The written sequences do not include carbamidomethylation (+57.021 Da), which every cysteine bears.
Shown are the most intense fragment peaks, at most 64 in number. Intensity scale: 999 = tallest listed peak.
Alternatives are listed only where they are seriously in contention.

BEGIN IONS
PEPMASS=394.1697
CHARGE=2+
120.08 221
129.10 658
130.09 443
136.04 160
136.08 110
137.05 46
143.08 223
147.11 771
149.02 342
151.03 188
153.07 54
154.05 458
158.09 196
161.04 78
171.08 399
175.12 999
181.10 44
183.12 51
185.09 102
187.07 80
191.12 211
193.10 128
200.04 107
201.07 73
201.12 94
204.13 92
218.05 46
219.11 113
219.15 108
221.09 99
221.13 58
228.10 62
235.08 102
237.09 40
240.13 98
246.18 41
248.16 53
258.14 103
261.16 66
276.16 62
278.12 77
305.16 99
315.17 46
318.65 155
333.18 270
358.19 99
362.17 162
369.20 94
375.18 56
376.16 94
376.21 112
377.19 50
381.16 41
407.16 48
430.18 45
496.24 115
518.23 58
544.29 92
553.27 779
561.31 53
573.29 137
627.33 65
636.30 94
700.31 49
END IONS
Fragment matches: y(1) +K at 147.11, y(2) +E at 276.16, y(3) +G at 333.18, y(4) +Y at 496.24, y(5) +G at 553.27, y(6) +M[Oxidation] at 700.31, b(2) +SM[Oxidation] at 235.08, y(1)-H2O at 129.10, y(1)-NH3 at 130.09, y(2)-H2O at 258.14, y(3)-H2O at 315.17, y(6)-CH4SO at 636.30, b(2)-CH4SO at 171.08, b(3)-CH4SO at 228.10, parent-CH4SO^2 at 362.17, internal GYG at 278.12, internal GYGE at 407.16, Imm-Y at 136.08
Peptide call: SM[Oxidation]GYGEK - high
Theoretical neutral mass: 786.3218 Da | Precursor mass error: +3.9 ppm | Matched intensity: 42% | Bonds covered: 6 of 6 | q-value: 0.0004

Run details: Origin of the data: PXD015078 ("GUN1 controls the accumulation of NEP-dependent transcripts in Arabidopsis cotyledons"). Organism: Arabidopsis thaliana. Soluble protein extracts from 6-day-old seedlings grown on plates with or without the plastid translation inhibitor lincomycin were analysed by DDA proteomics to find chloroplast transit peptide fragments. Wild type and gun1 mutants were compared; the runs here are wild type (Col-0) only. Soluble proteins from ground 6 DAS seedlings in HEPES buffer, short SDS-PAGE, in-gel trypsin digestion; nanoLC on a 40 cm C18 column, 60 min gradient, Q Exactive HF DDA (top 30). Sample conditions: strain: Col-0; genotype: wild type; material: seedlings (cotyledons); treatment: lincomycin; time: 6 days after sowing; extract: soluble protein fraction. Enzyme: trypsin.